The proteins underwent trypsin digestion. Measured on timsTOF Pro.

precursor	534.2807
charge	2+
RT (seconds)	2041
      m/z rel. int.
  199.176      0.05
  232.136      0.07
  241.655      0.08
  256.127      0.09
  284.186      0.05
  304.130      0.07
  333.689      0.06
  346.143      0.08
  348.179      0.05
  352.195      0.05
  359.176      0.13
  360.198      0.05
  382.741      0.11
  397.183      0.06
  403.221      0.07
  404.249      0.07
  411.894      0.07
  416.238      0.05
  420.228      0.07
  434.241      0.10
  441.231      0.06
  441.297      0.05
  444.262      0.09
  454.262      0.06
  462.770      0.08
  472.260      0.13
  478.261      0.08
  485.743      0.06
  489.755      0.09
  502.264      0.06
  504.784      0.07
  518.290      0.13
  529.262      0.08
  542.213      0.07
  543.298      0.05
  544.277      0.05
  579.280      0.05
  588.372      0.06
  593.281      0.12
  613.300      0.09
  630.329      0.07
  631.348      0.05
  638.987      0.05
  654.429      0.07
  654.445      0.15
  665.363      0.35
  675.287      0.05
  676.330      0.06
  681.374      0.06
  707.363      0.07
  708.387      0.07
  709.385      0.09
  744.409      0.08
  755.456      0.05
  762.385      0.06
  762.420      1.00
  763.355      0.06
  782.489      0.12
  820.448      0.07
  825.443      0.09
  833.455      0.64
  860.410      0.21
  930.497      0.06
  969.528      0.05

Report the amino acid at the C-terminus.
Lysine, symbol K.

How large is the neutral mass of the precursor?
Using (m/z − 1.00728) × 2, the mass is 1066.547 Da.

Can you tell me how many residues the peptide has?
Residues: 10.

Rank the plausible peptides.
1. AYAPFNLSGK - firm, 99%

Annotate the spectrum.
| m/z | ion |
|---|---|
| 404.249 | y4 |
| 472.260 | int(PFNL) |
| 489.755 | y9-H2O++ |
| 518.290 | y5 |
| 665.363 | y6 |
| 744.409 | y7-H2O |
| 762.420 | y7 |
| 833.455 | y8 |

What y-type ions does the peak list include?
y4, y5, y6, y7 and y8.

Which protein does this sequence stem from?
D-xylose 1-dehydrogenase (CCNA_03491, A0A0H3CF30), residues 2 to 11.